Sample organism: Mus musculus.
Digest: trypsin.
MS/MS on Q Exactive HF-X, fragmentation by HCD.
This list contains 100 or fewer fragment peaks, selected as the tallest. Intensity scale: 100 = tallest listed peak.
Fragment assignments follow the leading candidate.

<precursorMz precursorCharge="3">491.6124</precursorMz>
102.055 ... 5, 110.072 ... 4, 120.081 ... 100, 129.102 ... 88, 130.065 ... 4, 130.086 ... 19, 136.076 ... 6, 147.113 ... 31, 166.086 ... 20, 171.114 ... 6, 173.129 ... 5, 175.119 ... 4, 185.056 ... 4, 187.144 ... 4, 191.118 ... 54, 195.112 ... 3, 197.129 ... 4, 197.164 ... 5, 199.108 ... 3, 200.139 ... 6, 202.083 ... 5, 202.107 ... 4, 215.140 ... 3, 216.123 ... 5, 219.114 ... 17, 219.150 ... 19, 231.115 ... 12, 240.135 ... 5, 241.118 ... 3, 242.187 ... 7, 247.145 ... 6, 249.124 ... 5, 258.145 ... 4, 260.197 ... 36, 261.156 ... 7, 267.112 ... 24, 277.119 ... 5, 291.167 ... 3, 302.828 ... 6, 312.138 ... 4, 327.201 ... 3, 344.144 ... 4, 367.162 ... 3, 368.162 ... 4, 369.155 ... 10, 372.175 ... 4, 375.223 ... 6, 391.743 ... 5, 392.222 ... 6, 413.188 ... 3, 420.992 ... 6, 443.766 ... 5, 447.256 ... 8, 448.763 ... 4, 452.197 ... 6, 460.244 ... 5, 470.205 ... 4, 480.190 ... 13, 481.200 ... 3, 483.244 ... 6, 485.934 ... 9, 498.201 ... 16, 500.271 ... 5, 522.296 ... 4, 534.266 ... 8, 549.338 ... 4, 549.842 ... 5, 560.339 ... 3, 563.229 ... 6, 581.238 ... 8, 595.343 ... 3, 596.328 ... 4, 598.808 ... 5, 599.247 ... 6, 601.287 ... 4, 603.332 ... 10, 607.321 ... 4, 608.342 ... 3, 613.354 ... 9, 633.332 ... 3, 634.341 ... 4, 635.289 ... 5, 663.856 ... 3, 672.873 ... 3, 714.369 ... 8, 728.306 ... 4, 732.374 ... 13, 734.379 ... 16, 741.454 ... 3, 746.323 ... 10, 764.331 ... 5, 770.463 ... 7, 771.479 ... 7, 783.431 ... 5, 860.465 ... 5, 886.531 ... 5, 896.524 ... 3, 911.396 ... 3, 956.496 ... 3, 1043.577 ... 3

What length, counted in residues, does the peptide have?
Residue count: 12.

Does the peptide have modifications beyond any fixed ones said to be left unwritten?
Yes, list deamidation on Q7.

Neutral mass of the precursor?
Using (m/z − 1.00728) × 3, the mass is 1471.815 Da.

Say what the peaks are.
| m/z | ion |
|---|---|
| 102.055 | E immonium |
| 129.102 | y1-H2O |
| 130.086 | y1-NH3 |
| 147.113 | y1 |
| 240.135 | b2-H2O |
| 241.118 | b2-NH3 |
| 242.187 | y2-H2O |
| 258.145 | b2 |
| 260.197 | y2 |
| 344.144 | internal-LDD |
| 372.175 | internal-EEL |
| 375.223 | y3 |
| 483.244 | b4-NH3 |
| 485.934 | p-NH3 3+ |
| 500.271 | b4 |
| 595.343 | b5-H2O |
| 596.328 | b5-NH3 |
| 598.808 | b10-NH3 2+ |
| 603.332 | y5 |
| 607.321 | b10 2+ |
| 608.342 | y10 2+ |
| 613.354 | b5 |
| 663.856 | b11 2+ |
| 672.873 | y11 2+ |
| 714.369 | y6-H2O |
| 732.374 | y6 |
| 741.454 | b6 |
| 860.465 | y7 |

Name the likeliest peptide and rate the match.
KEELLKQ[+0.9840]LDDLK, 0.99

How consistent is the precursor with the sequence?
By calculation the m/z is 491.6117, which means an error of +1.4 ppm.

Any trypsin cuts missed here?
Count: 2. Location: after K1 and K6.

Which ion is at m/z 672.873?
The ion y11 2+ gives the peak at m/z 672.873; it corresponds to the last 11 residues (EELLKQLDDLK), charge 2+.